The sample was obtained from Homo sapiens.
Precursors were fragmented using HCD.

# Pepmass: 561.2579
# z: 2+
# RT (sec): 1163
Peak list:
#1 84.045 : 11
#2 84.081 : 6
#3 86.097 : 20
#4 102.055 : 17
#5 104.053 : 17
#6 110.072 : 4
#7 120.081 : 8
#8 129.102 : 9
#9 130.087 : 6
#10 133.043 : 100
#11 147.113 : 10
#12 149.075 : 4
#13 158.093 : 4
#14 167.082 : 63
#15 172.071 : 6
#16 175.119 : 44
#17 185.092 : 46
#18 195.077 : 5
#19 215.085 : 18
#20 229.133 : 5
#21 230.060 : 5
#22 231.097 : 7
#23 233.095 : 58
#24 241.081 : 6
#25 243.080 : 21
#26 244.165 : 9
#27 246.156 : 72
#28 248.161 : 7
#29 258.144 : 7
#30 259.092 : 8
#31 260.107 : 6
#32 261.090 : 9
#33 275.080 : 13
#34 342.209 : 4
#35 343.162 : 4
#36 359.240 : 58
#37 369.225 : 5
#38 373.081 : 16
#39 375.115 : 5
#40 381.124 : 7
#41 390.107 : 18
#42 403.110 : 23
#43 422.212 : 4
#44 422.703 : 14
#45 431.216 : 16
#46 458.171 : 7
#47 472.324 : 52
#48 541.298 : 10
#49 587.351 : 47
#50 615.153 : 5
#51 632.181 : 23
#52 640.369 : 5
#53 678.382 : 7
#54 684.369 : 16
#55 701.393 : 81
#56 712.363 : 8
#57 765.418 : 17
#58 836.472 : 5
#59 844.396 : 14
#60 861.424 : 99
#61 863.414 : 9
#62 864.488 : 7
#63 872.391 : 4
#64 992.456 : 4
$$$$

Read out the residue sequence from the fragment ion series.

Precursor record: m/z 561.2579 | charge 2+ | neutral mass 1120.501 Da.

Beginning at water plus a proton (19.018), read the y ions from the C-terminus:
y1 175.119: +156.101 = R
y2 246.156: +71.037 = A
y3 359.240: +113.084 = L/I
y4 472.324: +113.084 = L/I
y5 587.351: +115.027 = D
y6 701.393: +114.042 = N
y7 861.424: +160.031 = C(+57.02)
y8 992.456: +131.032 = M
Delta mass, final y ion to intact peptide (MH+): 129.05 = E

Record: peptide EMC[Carbamidomethyl]NDLLAR, matched; mass 1120.501 Da, calculated. The mass differences alone cannot distinguish L from I.

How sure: very high, 99%
Identified fragments: 84.045 imm. E-H2O, 86.097 imm. L/I, 102.055 a1, 104.053 imm. M, 133.043 imm. C(cam), 158.093 y1-NH3, 175.119 y1, 233.095 a2, 243.080 b2-H2O, 246.156 y2, 261.090 b2, 275.080 C[Carbamidomethyl]N internal, 342.209 y3-NH3, 343.162 NDL internal, 359.240 y3, 390.107 C[Carbamidomethyl]ND internal, 403.110 b3-H2O, 422.212 y7-H2O(2+), 422.703 y7-NH3(2+), 431.216 y7(2+), 472.324 y4, 587.351 y5, 632.181 b5-H2O, 684.369 y6-NH3, 701.393 y6, 844.396 y7-NH3, 861.424 y7, 992.456 y8